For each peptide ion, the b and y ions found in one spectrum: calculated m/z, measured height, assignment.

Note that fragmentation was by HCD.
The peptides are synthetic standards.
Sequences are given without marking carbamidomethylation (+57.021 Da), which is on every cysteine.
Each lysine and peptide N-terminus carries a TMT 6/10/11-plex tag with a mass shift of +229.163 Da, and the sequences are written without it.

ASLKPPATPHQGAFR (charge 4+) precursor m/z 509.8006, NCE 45
x 175.119; RelativeIntensity 20; ann y1
x 301.207; RelativeIntensity 8; ann b1
x 305.159; RelativeIntensity 9; ann y8³⁺
x 322.187; RelativeIntensity 3; ann y2
x 358.185; RelativeIntensity 9; ann y6²⁺
x 388.239; RelativeIntensity 17; ann b2
x 393.224; RelativeIntensity 2; ann y3
x 429.794; RelativeIntensity 100; ann b4²⁺
x 450.246; RelativeIntensity 21; ann y4
x 478.321; RelativeIntensity 10; ann b5²⁺
x 501.323; RelativeIntensity 11; ann b3
x 526.847; RelativeIntensity 1; ann b6²⁺
x 562.366; RelativeIntensity 24; ann b7²⁺
x 578.305; RelativeIntensity 25; ann y5
x 612.889; RelativeIntensity 8; ann b8²⁺
x 715.363; RelativeIntensity 12; ann y6
x 812.416; RelativeIntensity 10; ann y7
x 858.581; RelativeIntensity 4; ann b4
x 913.464; RelativeIntensity 1; ann y8
x 984.501; RelativeIntensity 1; ann y9
x 1081.554; RelativeIntensity 2; ann y10
x 1178.607; RelativeIntensity 2; ann y11

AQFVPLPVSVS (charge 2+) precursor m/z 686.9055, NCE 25
x 205.118; RelativeIntensity 4; ann y2
x 292.150; RelativeIntensity 4; ann y3
x 488.271; RelativeIntensity 21; ann y5
x 576.334; RelativeIntensity 11; ann b3
x 675.403; RelativeIntensity 55; ann b4
x 698.408; RelativeIntensity 7; ann y7
x 772.456; RelativeIntensity 4; ann b5
x 885.540; RelativeIntensity 100; ann b6
x 1081.661; RelativeIntensity 11; ann b8
x 1168.693; RelativeIntensity 5; ann b9

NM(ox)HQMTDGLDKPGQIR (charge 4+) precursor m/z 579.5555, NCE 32
x 175.119; RelativeIntensity 17; ann y1
x 314.657; RelativeIntensity 17; ann b3²⁺
x 378.687; RelativeIntensity 77; ann b4²⁺
x 444.207; RelativeIntensity 13; ann b5²⁺
x 464.301; RelativeIntensity 57; ann y6²⁺
x 491.249; RelativeIntensity 7; ann b2
x 521.814; RelativeIntensity 10; ann y7²⁺
x 552.244; RelativeIntensity 10; ann b7²⁺
x 563.305; RelativeIntensity 13; ann y13³⁺
x 570.336; RelativeIntensity 13; ann y5
x 578.356; RelativeIntensity 7; ann y8²⁺
x 582.629; RelativeIntensity 7; ann b11³⁺
x 606.867; RelativeIntensity 57; ann y9²⁺
x 608.991; RelativeIntensity 3; ann y14³⁺
x 628.307; RelativeIntensity 40; ann b3
x 664.380; RelativeIntensity 43; ann y10²⁺
x 694.810; RelativeIntensity 7; ann b10²⁺
x 714.368; RelativeIntensity 7; ann b15³⁺
x 714.904; RelativeIntensity 93; ann y11²⁺
x 780.424; RelativeIntensity 100; ann y12²⁺
x 844.454; RelativeIntensity 20; ann y13²⁺

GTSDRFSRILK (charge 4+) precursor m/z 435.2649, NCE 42
x 287.192; RelativeIntensity 23; ann b1
x 373.703; RelativeIntensity 24; ann b5²⁺
x 376.276; RelativeIntensity 100; ann y1
x 379.539; RelativeIntensity 15; ann b8³⁺
x 379.776; RelativeIntensity 3; ann y4²⁺
x 383.587; RelativeIntensity 15; ann y7³⁺
x 388.239; RelativeIntensity 29; ann b2
x 417.233; RelativeIntensity 2; ann b9³⁺
x 421.929; RelativeIntensity 1; ann y8³⁺
x 423.292; RelativeIntensity 22; ann y5²⁺
x 450.940; RelativeIntensity 3; ann y9³⁺
x 475.271; RelativeIntensity 19; ann b3
x 484.623; RelativeIntensity 2; ann y10³⁺
x 489.360; RelativeIntensity 61; ann y2
x 490.754; RelativeIntensity 16; ann b7²⁺
x 496.826; RelativeIntensity 35; ann y6²⁺
x 568.804; RelativeIntensity 2; ann b8²⁺
x 590.298; RelativeIntensity 38; ann b4
x 602.444; RelativeIntensity 16; ann y3
x 681.888; RelativeIntensity 2; ann b10²⁺
x 980.500; RelativeIntensity 2; ann b7

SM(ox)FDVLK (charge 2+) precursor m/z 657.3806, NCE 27
x 317.202; RelativeIntensity 27; ann b1
x 376.276; RelativeIntensity 59; ann y1
x 464.238; RelativeIntensity 12; ann b2
x 489.360; RelativeIntensity 23; ann y2
x 588.428; RelativeIntensity 100; ann y3
x 611.306; RelativeIntensity 7; ann b3
x 703.455; RelativeIntensity 12; ann y4
x 726.333; RelativeIntensity 46; ann b4
x 825.401; RelativeIntensity 7; ann b5
x 850.524; RelativeIntensity 9; ann y5
x 938.485; RelativeIntensity 10; ann b6
x 997.559; RelativeIntensity 4; ann y6

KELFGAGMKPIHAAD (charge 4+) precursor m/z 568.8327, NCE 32
x 134.045; RelativeIntensity 1; ann y1
x 205.082; RelativeIntensity 2; ann y2
x 276.119; RelativeIntensity 2; ann y3
x 294.218; RelativeIntensity 1; ann b1²⁺
x 358.739; RelativeIntensity 4; ann b2²⁺
x 413.178; RelativeIntensity 7; ann y4
x 415.281; RelativeIntensity 4; ann b3²⁺
x 488.815; RelativeIntensity 3; ann b4²⁺
x 517.326; RelativeIntensity 4; ann b5²⁺
x 550.672; RelativeIntensity 82; ann b9³⁺
x 552.845; RelativeIntensity 5; ann b6²⁺
x 581.355; RelativeIntensity 11; ann b7²⁺
x 583.023; RelativeIntensity 5; ann b10³⁺
x 620.718; RelativeIntensity 100; ann b11³⁺
x 623.315; RelativeIntensity 3; ann y6
x 646.875; RelativeIntensity 3; ann b8²⁺
x 666.404; RelativeIntensity 11; ann b12³⁺

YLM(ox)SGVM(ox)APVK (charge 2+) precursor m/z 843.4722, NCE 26
x 376.276; RelativeIntensity 74; ann y1
x 393.234; RelativeIntensity 52; ann b1
x 475.344; RelativeIntensity 3; ann y2
x 506.318; RelativeIntensity 52; ann b2
x 572.397; RelativeIntensity 100; ann y3
x 643.434; RelativeIntensity 38; ann y4
x 647.359; RelativeIntensity 3; ann y10²⁺
x 653.353; RelativeIntensity 25; ann b3
x 740.385; RelativeIntensity 15; ann b4
x 790.469; RelativeIntensity 36; ann y5
x 797.406; RelativeIntensity 10; ann b5
x 889.538; RelativeIntensity 6; ann y6
x 896.475; RelativeIntensity 26; ann b6
x 946.559; RelativeIntensity 15; ann y7
x 1033.591; RelativeIntensity 24; ann y8
x 1043.510; RelativeIntensity 18; ann b7
x 1114.547; RelativeIntensity 31; ann b8
x 1180.627; RelativeIntensity 15; ann y9
x 1293.711; RelativeIntensity 14; ann y10
x 1310.669; RelativeIntensity 16; ann b10

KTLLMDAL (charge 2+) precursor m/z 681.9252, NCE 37
x 132.102; RelativeIntensity 3; ann y1
x 203.139; RelativeIntensity 3; ann y2
x 457.826; RelativeIntensity 35; ann b4²⁺
x 523.346; RelativeIntensity 13; ann b5²⁺
x 580.859; RelativeIntensity 100; ann b6²⁺
x 587.428; RelativeIntensity 4; ann b1
x 616.378; RelativeIntensity 11; ann b7²⁺
x 688.476; RelativeIntensity 3; ann b2
x 801.560; RelativeIntensity 4; ann b3
x 914.644; RelativeIntensity 3; ann b4
x 1160.711; RelativeIntensity 2; ann b6